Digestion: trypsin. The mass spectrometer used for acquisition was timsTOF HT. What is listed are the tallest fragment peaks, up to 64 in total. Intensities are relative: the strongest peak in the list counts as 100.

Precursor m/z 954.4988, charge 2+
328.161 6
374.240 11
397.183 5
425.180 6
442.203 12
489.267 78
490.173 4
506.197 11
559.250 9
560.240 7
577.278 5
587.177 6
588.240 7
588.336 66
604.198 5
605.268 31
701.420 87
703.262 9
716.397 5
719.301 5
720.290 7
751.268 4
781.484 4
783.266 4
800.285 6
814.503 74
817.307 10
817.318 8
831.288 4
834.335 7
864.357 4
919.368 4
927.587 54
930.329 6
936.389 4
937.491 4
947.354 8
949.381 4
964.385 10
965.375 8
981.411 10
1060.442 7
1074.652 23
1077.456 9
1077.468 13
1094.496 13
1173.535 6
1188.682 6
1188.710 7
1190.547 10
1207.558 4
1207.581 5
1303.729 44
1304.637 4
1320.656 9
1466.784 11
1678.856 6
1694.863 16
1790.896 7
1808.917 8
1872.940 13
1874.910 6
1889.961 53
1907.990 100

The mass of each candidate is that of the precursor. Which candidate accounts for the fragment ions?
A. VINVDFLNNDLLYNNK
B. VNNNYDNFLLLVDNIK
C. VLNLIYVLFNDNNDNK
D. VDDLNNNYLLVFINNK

B
Matching the b and y ions to the spectrum gives 1 for A, 21 for B, 2 for C and 1 for D.

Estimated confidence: 0.99
Fragment ions: y3 374.240; y4 489.267; y5 588.336; y6 701.420; y7 814.503; y8 927.587; y9 1074.652; y10 1188.710; y11 1303.729; y12 1466.784; y14 1694.863; y15 1808.917; b3 328.161; b4 442.203; b5 605.268; b6 720.290; b7 834.335; b8 981.411; b9 1094.496; b10 1207.581; b11 1320.656; y15-18 1790.896; b4-17 425.180; b5-17 588.240; b6-17 703.262; b7-17 817.307; b8-17 964.385; b9-17 1077.468; b10-17 1190.547; p 1907.990; internal-NNNY 506.197